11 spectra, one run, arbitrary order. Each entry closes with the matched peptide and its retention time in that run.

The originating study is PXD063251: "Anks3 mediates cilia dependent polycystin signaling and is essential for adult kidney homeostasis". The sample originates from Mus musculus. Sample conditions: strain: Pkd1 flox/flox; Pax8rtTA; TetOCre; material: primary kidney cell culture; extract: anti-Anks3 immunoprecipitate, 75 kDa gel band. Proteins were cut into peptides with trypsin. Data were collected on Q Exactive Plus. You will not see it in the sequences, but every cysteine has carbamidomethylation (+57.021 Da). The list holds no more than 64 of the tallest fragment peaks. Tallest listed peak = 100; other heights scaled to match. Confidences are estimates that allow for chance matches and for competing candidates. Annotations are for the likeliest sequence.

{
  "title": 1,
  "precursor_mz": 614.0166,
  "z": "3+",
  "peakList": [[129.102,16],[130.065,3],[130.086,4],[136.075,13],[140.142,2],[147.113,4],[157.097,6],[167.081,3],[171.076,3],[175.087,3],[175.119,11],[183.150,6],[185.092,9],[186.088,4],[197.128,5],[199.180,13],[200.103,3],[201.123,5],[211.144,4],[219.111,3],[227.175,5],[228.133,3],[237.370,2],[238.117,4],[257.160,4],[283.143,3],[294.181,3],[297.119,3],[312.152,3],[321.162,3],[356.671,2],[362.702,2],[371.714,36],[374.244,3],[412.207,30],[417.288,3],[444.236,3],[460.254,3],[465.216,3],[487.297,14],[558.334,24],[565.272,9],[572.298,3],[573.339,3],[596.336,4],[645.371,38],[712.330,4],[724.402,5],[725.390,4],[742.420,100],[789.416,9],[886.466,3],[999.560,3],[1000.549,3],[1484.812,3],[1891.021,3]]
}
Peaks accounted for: 175.119 y1 +R; 487.297 y5; 558.334 y6 +A; 645.371 y7 +S; 742.420 y8 +P; 371.714 y8++; 227.175 b2 +IL; 374.244 b3 +F; 573.339 b5 +AQ; 789.416 b7 +SE; 886.466 b8 +P; 724.402 y8-H2O; 725.390 y8-NH3; 199.180 a2; 157.097 int PS-CO; 167.081 int PS-H2O; 183.150 int PL-CO; 185.092 int PS; 197.128 int VP; 200.103 int AQ; 211.144 int PL; 219.111 int FA; 460.254 int LFAQ
Proposed peptide: ILFAQSEPLVPSAGALAR
Estimated probability: 99%
RT: 131.0 min

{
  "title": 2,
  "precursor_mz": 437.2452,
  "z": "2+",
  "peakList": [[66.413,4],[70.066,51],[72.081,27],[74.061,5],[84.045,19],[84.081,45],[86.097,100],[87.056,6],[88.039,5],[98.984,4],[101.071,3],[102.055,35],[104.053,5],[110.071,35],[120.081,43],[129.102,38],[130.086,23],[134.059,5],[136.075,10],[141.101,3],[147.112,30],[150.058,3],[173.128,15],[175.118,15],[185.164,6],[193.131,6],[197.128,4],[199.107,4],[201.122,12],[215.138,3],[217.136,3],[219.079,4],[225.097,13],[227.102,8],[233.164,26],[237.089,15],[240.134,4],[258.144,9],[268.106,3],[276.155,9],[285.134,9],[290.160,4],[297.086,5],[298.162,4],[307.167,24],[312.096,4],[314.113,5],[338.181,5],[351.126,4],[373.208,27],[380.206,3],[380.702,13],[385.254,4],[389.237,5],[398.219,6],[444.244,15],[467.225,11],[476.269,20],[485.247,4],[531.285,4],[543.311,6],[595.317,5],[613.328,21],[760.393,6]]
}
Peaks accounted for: 147.112 y1 +K; 276.155 y2 +E; 389.237 y3 +L; 476.269 y4 +S; 613.328 y5 +H; 307.167 y5++; 760.393 y6 +F; 380.702 y6++; 398.219 b3 +LFH; 485.247 b4 +S; 129.102 y1-H2O; 130.086 y1-NH3; 258.144 y2-H2O; 595.317 y5-H2O; 298.162 y5-H2O++; 380.206 b3-H2O; 233.164 a2; 173.128 int SL-CO; 201.122 int SL; 225.097 int HS; 285.134 int FH; 338.181 int HSL; 467.225 int HSLE; 84.045 imm(E-H2O); 84.081 imm(K-NH3); 86.097 imm(L/I); 102.055 imm(E); 110.071 imm(H); 120.081 imm(F)
Proposed peptide: LFHSLEK
Estimated probability: 99%
RT: 44.4 min

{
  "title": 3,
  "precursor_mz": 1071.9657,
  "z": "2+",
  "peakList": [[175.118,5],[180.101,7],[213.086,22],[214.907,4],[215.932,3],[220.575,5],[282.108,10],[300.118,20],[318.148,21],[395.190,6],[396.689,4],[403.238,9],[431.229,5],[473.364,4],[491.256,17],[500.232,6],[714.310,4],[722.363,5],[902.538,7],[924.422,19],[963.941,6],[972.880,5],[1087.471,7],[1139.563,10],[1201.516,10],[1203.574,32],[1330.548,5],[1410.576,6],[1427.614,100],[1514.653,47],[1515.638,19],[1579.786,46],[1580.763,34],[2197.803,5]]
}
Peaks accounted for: 175.118 y1 +R; 491.256 y4 +TQS; 924.422 y8; 1087.471 y9 +Y; 1201.516 y10 +N; 1330.548 y11 +E; 1427.614 y12 +P; 714.310 y12++; 1514.653 y13 +S; 963.941 y17++; 1410.576 y12-NH3; 213.086 int PD; 282.108 int PDS-H2O; 300.118 int PDS; 500.232 int PDSLS
Proposed peptide: DTPDSLSPENYGNFDTQSR
Estimated probability: 99%
RT: 90.7 min

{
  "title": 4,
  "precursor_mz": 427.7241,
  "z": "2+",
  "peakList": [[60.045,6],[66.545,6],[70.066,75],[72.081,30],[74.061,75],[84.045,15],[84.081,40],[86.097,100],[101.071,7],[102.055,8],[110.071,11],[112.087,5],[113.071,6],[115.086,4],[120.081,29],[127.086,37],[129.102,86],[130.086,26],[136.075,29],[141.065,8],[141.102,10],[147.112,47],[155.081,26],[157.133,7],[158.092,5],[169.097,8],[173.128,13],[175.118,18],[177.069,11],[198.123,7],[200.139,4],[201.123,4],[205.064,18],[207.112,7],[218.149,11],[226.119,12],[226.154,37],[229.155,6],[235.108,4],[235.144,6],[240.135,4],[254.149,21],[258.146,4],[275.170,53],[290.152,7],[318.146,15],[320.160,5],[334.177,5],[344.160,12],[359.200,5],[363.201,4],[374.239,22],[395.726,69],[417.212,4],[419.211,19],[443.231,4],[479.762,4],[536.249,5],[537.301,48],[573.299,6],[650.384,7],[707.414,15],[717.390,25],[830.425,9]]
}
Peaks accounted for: 147.112 y1 +K; 218.149 y2 +A; 275.170 y3 +G; 374.239 y4 +V; 537.301 y5 +Y; 650.384 y6 +I; 205.064 b2 +M[+15.9949]G; 318.146 b3 +I; 129.102 y1-H2O; 130.086 y1-NH3; 200.139 y2-H2O; 201.123 y2-NH3; 258.146 y3-NH3; 141.065 b2-CH4SO; 254.149 b3-CH4SO; 417.212 b4-CH4SO; 573.299 b6-CH4SO; 177.069 a2; 290.152 a3; 395.726 precursor-CH4SO++; 419.211 precursor-NH3++; 320.160 int YVG; 334.177 int GIY; 72.081 imm(V); 84.081 imm(K-NH3); 86.097 imm(L/I); 136.075 imm(Y)
Proposed peptide: M[+15.9949]GIYVGAK
Estimated probability: 99%
RT: 43.0 min

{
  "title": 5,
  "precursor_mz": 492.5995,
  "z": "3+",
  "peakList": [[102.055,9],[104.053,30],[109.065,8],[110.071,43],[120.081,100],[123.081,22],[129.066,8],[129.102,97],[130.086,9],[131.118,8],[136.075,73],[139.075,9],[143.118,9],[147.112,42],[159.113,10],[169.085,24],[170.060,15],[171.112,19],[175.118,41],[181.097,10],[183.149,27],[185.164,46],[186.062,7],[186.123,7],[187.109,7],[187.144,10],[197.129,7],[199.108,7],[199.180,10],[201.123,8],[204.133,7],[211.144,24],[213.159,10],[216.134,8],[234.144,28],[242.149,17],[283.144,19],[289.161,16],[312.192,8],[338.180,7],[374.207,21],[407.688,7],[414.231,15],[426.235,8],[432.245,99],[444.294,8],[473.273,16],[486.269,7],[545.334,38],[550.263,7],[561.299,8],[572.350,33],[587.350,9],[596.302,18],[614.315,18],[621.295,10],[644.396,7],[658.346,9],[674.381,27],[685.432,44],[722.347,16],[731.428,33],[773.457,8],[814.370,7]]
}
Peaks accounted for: 147.112 y1 +K; 234.144 y2 +S; 432.245 y4 +PT; 545.334 y5 +L; 644.396 y6 +V; 731.428 y7 +S; 199.108 b2 +TP; 312.192 b3 +L; 614.315 b6 +SQS; 129.102 y1-H2O; 130.086 y1-NH3; 216.134 y2-H2O; 109.065 y2-NH3++; 414.231 y4-H2O; 181.097 b2-H2O; 596.302 b6-H2O; 814.370 b8-H2O; 171.112 a2; 426.235 int PLSQ; 104.053 imm(M)
Proposed peptide: TPLSQSMSVLPTSK
Estimated probability: 99%
RT: 95.2 min

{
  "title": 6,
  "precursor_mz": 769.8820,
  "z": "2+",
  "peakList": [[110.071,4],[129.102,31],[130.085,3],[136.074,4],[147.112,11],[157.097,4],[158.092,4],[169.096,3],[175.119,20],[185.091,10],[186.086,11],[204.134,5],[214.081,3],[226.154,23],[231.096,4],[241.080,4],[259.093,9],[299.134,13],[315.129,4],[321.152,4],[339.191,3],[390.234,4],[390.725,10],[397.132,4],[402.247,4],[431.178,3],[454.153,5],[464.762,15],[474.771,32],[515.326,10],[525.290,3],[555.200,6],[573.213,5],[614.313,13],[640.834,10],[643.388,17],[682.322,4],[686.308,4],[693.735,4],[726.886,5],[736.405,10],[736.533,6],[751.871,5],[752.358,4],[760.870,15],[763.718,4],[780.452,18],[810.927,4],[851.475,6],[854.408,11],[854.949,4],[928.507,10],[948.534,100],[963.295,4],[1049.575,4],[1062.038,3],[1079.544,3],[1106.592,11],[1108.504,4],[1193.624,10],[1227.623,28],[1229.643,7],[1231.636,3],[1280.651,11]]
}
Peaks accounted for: 175.119 y1 +R; 402.247 y3 +NL; 515.326 y4 +L; 643.388 y5 +Q; 780.452 y6 +H; 851.475 y7 +A; 948.534 y8 +P; 474.771 y8++; 1049.575 y9 +T; 525.290 y9++; 1106.592 y10 +G; 1193.624 y11 +S; 1280.651 y12 +S; 640.834 y12++; 259.093 b2 +EE; 158.092 y1-NH3; 241.080 b2-H2O; 573.213 b6-H2O; 231.096 a2; 760.870 precursor-H2O++; 169.096 int PA; 110.071 imm(H)
Proposed peptide: EESSGTPAHQLNLR
Estimated probability: 99%
RT: 47.7 min

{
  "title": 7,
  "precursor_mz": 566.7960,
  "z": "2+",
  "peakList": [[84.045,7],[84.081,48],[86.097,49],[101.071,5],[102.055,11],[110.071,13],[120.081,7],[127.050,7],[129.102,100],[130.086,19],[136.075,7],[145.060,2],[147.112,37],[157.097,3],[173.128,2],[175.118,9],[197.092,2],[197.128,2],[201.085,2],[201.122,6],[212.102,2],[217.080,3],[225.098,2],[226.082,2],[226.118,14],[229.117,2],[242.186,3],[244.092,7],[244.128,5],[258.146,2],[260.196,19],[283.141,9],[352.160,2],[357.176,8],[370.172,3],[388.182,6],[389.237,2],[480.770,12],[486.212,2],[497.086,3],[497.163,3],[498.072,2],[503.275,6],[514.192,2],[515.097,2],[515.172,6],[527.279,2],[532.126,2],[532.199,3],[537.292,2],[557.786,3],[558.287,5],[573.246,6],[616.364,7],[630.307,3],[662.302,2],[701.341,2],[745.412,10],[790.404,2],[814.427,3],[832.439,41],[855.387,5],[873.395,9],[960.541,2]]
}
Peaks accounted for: 147.112 y1 +K; 260.196 y2 +I; 389.237 y3 +E; 616.364 y5 +LN; 745.412 y6 +E; 832.439 y7 +S; 960.541 y8 +K; 480.770 y8++; 388.182 b4; 630.307 b6 +EL; 873.395 b8 +NE; 129.102 y1-H2O; 130.086 y1-NH3; 242.186 y2-H2O; 814.427 y7-H2O; 283.141 b3-H2O; 370.172 b4-H2O; 855.387 b8-H2O; 145.060 a2; 557.786 precursor-H2O++; 217.080 int SE; 226.082 int NE-H2O; 244.092 int NE; 244.128 int DK; 357.176 int ELN; 84.045 imm(E-H2O); 84.081 imm(K-NH3); 86.097 imm(L/I); 102.055 imm(E)
Proposed peptide: GDKSELNEIK
Estimated probability: 99%
RT: 36.5 min

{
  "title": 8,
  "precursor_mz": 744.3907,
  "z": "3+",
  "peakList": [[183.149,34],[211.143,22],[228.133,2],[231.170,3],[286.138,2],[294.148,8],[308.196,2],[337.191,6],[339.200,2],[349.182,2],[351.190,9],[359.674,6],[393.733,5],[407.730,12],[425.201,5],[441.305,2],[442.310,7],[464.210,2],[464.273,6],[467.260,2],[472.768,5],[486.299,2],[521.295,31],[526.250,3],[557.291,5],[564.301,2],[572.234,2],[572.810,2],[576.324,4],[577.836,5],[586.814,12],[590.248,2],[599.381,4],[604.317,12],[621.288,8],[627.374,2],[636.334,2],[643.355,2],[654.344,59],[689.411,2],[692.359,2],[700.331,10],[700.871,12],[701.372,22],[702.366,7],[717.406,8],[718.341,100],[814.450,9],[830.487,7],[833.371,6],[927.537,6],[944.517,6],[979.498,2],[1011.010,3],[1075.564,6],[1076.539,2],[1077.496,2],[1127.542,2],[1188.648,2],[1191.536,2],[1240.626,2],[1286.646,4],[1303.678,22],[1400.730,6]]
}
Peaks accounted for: 294.148 y2 +M[+15.9949]K; 621.288 y5 +PTE; 718.341 y6 +P; 359.674 y6++; 833.371 y7 +D; 1077.496 y9 +ML; 1191.536 y10 +N; 1011.010 y17++; 211.143 b2 +LP; 308.196 b3 +P; 814.450 b7; 407.730 b7++; 927.537 b8 +I; 464.273 b8++; 577.836 b10++ +LN; 643.355 b11++ +M; 557.291 y5-CH4SO; 654.344 y6-CH4SO; 700.331 y6-H2O; 1127.542 y10-CH4SO; 1240.626 y11-CH4SO; 183.149 a2; 228.133 int LN; 339.200 int PIQ; 425.201 int PPTE; 467.260 int PIQQ; 572.234 int PPTEM[+15.9949]; 604.317 int PIQQH; 701.372 int PPIQQH; 717.406 int PIQQHI
Proposed peptide: LPPIQQHILNMLDPPTEM[+15.9949]K
Estimated probability: 99%
RT: 144.6 min

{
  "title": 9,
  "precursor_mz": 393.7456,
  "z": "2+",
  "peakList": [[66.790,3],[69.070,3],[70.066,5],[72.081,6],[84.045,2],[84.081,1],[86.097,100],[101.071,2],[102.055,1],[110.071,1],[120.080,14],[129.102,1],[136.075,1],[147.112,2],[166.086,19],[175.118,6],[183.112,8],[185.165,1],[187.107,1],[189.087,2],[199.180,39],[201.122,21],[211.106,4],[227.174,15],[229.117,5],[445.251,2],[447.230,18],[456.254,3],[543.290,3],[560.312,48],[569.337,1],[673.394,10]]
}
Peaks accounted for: 175.118 y1 +R; 447.230 y4 +GQS; 560.312 y5 +L; 673.394 y6 +L; 227.174 b2 +IL; 543.290 y5-NH3; 199.180 a2; 84.045 imm(Q-NH3); 86.097 imm(L/I); 101.071 imm(Q)
Proposed peptide: ILLGQSR
Estimated probability: 95%
RT: 46.9 min

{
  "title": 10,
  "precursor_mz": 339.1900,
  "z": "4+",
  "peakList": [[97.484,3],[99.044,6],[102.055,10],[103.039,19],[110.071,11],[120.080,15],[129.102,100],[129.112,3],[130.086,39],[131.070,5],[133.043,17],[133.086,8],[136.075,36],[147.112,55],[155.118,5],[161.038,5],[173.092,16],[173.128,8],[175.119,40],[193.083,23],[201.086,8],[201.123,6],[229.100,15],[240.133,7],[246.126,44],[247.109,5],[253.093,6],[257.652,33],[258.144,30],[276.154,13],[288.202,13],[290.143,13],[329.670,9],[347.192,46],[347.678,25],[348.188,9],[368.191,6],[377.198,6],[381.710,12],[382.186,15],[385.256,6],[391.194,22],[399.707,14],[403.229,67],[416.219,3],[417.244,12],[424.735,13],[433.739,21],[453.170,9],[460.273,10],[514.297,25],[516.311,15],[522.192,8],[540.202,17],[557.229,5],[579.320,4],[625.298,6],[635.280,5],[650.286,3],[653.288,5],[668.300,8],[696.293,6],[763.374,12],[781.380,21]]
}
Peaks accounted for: 147.112 y1 +K; 276.154 y2 +E; 347.192 y3 +A; 460.273 y4 +L; 579.320 b5; 347.678 b6++ +D; 781.380 b7 +S; 391.194 b7++; 129.102 y1-H2O; 130.086 y1-NH3; 258.144 y2-H2O; 763.374 b7-H2O; 382.186 b7-H2O++; 453.170 int AEHD; 102.055 imm(E); 110.071 imm(H)
Proposed peptide: LKAEHDSILAEK
Estimated probability: 99%
RT: 42.1 min

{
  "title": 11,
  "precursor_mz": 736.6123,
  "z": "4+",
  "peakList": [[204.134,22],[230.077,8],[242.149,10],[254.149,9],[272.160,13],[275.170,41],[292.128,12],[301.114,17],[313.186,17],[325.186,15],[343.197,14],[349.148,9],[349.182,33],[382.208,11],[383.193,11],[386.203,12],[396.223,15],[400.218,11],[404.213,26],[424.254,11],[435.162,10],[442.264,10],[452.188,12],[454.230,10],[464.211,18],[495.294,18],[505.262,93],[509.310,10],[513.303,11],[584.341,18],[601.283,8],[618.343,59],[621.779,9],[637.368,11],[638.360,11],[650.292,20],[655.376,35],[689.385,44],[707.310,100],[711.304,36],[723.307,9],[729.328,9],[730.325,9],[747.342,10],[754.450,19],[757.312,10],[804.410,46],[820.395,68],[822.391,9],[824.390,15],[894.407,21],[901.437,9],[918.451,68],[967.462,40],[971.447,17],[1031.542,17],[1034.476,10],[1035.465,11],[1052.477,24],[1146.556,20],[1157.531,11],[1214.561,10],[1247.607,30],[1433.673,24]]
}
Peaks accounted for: 204.134 y2 +GK; 275.170 y3 +A; 404.213 y4 +E; 505.262 y5 +T; 618.343 y6 +I; 689.385 y7 +A; 804.410 y8 +D; 918.451 y9 +N; 1031.542 y10 +L; 1146.556 y11 +D; 1247.607 y12 +T; 1433.673 y14 +GE; 313.186 b3 +ALQ; 400.218 b4 +S; 513.303 b5 +L; 584.341 b6 +A; 655.376 b7 +A; 754.450 b8 +V; 386.203 y4-H2O; 382.208 b4-H2O; 383.193 b4-NH3; 495.294 b5-H2O; 637.368 b7-H2O; 230.077 int ND; 242.149 int LQ; 254.149 int SLA-H2O; 272.160 int SLA; 292.128 int YQ; 301.114 int NDA; 343.197 int SLAA; 349.148 int GYQ; 442.264 int LQSL
Proposed peptide: ALQSLAAVFSSSGYQGETDLNDAITEAGK
Estimated probability: 99%
Likely co-fragmented peptide: QGHEPPTFTGWFLGWDSSR, 3+, precursor 735.68. Ions: 349.182 y3; 452.188 b4; 464.211 y4; 650.292 y5; 707.310 y6; 747.342 b7; 820.395 y7; 894.407 b8; 967.462 y8; 1052.477 b10
RT: 153.6 min